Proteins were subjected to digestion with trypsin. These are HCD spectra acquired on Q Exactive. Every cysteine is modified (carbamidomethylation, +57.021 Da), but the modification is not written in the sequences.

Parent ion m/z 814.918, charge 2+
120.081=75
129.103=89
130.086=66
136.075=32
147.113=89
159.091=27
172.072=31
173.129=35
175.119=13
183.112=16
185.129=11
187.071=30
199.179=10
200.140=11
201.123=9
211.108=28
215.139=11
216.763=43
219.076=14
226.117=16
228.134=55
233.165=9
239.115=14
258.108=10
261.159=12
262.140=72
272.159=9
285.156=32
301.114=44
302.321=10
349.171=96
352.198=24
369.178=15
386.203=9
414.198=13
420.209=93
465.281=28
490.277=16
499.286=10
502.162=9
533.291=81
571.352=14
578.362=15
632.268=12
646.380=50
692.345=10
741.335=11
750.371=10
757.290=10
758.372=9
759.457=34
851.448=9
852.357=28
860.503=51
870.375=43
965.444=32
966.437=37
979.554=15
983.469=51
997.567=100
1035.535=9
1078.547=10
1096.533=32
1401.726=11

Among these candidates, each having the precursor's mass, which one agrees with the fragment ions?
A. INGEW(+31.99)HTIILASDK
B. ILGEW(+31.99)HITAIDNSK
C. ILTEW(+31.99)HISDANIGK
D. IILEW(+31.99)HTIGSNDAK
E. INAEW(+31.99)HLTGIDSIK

A, namely INGEW(+31.99)HTIILASDK. Looking at matched b and y ions, we get 18 for A, 2 for B, 2 for C, 2 for D and 4 for E.

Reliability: 90%
Assigned peaks: 147.113 [y(1)], 262.140 [y(2)], 349.171 [y(3)], 420.209 [y(4)], 533.291 [y(5)], 646.380 [y(6)], 759.457 [y(7)], 860.503 [y(8)], 997.567 [y(9)], 499.286 [y(9)++], 758.372 [y(13)++], 228.134 [b(2)], 285.156 [b(3)], 414.198 [b(4)], 632.268 [b(5)], 870.375 [b(7)], 983.469 [b(8)], 1096.533 [b(9)], 129.103 [y(1)-H2O], 130.086 [y(1)-NH3], 979.554 [y(9)-H2O], 490.277 [y(9)-H2O++], 692.345 [y(12)-H2O++], 211.108 [b(2)-NH3], 852.357 [b(7)-H2O], 965.444 [b(8)-H2O], 966.437 [b(8)-NH3], 1078.547 [b(9)-H2O], 200.140 [a(2)], 386.203 [a(4)], 172.072 [int(NG)], 185.129 [int(LA)], 187.071 [int(GE)], 215.139 [int(TI)], 239.115 [int(HT)], 272.159 [int(LAS)], 301.114 [int(NGE)], 352.198 [int(HTI)], 465.281 [int(HTII)], 159.091 [imm W]